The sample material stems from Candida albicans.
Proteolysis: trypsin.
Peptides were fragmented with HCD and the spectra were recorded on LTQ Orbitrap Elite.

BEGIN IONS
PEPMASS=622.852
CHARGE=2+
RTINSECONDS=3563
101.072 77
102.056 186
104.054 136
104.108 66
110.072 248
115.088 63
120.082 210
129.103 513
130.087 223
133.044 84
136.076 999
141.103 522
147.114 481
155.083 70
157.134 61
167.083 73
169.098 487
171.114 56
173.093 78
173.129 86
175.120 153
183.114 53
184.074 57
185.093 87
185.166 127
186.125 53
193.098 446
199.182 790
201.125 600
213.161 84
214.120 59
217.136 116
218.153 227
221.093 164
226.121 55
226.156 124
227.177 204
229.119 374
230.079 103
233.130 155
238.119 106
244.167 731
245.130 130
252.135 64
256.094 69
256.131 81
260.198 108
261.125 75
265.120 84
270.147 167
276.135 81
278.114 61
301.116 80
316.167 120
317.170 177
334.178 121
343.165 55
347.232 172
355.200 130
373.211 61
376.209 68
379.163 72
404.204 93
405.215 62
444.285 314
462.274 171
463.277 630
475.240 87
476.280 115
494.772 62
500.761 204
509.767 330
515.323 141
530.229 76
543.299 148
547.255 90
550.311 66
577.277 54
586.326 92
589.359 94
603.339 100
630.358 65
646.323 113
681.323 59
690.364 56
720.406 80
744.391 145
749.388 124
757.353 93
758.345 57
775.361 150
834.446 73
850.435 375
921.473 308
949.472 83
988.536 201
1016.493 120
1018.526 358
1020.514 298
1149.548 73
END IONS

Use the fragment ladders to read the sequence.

Precursor m/z = 622.852, charge = 2+, neutral mass = 1243.689 Da.

y fragments, read from the C-terminus, starting with one water and one proton (19.018):
y1 147.114: +128.096 = K
y2 244.167: +97.053 = P
y3 373.211: +129.044 = E
y5 586.326: +213.115 = a mass that would fit G + R, or N + V
y6 749.388: +163.062 = Y
y7 850.435: +101.047 = T
y8 921.473: +71.038 = A
y9 1018.526: +97.053 = P
Last y -> MH+ (whole peptide): 226.17 = maybe L/I + L/I

These singly charged ions give only part of the sequence: <gap 226.17>PATY<gap 213.115>EPK.

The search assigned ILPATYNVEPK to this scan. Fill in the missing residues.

- IL: calculated 226.168, observed 226.17
- NV: calculated 213.111, observed 213.115
The peptide's calculated mass is 1243.681 Da.

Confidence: 99%
Peak identities: 147.11 y1 | 244.17 y2 | 373.21 y3 | 586.33 y5 | 749.39 y6 | 850.44 y7 | 921.47 y8 | 1018.53 y9 | 509.77 y9^2+ | 227.18 b2 | 129.10 y1-H2O | 130.09 y1-NH3 | 226.16 y2-H2O | 355.20 y3-H2O | 500.76 y9-H2O^2+ | 199.18 a2 | 252.14 int PAT-H2O | 270.15 int PAT | 343.17 int NVE | 379.16 int TYN | 547.26 int PATYN | 646.32 int PATYNV | 102.06 E immonium | 136.08 Y immonium